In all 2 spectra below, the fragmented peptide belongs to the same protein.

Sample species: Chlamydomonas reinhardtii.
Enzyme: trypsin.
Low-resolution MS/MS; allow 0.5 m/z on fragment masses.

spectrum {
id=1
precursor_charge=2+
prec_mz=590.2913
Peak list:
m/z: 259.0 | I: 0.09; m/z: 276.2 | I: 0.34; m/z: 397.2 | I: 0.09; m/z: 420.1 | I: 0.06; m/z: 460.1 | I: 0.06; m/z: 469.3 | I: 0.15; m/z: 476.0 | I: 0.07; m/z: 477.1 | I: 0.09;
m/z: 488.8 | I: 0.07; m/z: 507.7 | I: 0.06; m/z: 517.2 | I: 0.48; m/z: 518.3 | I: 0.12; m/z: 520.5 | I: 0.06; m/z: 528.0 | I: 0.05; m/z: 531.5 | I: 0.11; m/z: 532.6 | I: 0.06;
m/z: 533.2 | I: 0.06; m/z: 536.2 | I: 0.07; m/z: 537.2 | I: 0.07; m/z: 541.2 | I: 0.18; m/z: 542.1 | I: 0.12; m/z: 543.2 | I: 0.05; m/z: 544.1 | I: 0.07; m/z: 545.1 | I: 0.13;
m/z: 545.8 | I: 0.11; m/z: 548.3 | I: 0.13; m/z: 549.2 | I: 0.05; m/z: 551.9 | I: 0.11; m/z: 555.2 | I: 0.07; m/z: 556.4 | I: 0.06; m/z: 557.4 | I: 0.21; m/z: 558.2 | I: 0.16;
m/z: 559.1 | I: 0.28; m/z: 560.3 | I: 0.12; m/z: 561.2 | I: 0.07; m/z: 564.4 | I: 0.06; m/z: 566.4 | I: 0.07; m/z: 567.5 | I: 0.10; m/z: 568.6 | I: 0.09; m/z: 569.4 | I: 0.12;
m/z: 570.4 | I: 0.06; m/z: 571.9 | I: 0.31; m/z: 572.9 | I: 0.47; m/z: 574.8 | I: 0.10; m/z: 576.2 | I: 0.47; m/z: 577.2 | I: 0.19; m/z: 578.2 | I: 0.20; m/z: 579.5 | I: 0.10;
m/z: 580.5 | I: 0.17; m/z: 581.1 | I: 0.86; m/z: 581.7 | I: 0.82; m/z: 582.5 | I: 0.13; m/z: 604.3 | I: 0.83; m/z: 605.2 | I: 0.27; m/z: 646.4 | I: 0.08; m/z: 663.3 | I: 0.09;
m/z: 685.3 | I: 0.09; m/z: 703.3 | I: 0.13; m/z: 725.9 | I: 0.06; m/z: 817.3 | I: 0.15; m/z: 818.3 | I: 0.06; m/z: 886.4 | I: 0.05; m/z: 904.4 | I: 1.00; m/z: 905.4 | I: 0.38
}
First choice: FQSNVSPASSR
Reliability: very strong
Fragment matches:
420.1 y4
517.2 y5
604.3 y6
703.3 y7
817.3 y8
904.4 y9
276.2 b2
477.1 b4
576.2 b5
663.3 b6
685.3 y7-H2O
886.4 y9-H2O
460.1 b4-NH3
558.2 b5-H2O
559.1 b5-NH3
548.3 a5
259.0 b2-NH3 or y5++
581.1 precursor-H2O++
518.3 y5 isotope
560.3 b5-NH3 isotope
577.2 b5 isotope
605.2 y6 isotope
818.3 y8 isotope
905.4 y9 isotope

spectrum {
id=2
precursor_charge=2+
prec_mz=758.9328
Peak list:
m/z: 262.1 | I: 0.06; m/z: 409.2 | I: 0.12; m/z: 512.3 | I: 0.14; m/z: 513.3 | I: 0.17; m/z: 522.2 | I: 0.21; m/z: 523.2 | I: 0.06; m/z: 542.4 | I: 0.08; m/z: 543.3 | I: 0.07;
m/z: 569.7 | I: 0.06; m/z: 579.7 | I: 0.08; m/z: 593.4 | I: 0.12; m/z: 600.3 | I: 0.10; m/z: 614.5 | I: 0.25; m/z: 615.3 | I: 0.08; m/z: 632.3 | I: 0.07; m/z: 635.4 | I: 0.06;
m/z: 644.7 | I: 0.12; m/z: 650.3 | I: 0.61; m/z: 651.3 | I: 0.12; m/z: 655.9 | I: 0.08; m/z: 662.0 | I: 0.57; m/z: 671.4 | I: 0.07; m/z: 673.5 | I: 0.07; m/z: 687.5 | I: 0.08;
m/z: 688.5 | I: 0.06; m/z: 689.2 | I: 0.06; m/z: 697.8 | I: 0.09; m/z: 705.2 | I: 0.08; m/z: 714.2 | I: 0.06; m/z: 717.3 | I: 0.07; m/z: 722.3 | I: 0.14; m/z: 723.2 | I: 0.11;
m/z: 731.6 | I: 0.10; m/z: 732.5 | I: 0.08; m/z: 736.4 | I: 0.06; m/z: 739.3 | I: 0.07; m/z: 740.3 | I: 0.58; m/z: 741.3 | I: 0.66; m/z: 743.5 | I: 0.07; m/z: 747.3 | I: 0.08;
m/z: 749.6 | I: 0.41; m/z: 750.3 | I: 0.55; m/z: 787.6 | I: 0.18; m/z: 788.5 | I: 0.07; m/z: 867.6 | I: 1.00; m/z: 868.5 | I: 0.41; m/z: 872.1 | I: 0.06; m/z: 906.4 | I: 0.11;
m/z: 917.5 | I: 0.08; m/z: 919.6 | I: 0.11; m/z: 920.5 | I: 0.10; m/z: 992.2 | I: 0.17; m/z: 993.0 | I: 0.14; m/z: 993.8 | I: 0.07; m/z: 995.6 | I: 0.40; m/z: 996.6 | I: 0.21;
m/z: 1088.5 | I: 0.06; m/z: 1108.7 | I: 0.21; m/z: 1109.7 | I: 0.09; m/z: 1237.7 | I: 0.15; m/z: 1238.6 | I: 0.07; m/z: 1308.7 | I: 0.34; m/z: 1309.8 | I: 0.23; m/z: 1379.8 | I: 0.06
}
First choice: HAAELQPAVAAAVLR
Reliability: very strong
Fragment matches:
600.3 y6
867.6 y9
995.6 y10
1108.7 y11
1237.7 y12
1308.7 y13
1379.8 y14
409.2 b4
522.2 b5
650.3 b6
747.3 b7
917.5 b9
512.3 y5-NH3
262.1 b3-H2O
632.3 b6-H2O
750.3 precursor-H2O++
523.2 b5 isotope
651.3 b6 isotope
868.5 y9 isotope
996.6 y10 isotope
1109.7 y11 isotope
1238.6 y12 isotope
1309.8 y13 isotope

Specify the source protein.
Uncharacterized protein (CHLRE_14g615450v5, A0A2K3CXJ4).

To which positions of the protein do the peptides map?
FQSNVSPASSR (132-142), HAAELQPAVAAAVLR (472-486).

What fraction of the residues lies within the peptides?
Of the 820 residues in the protein, the peptides cover 26, or 3%.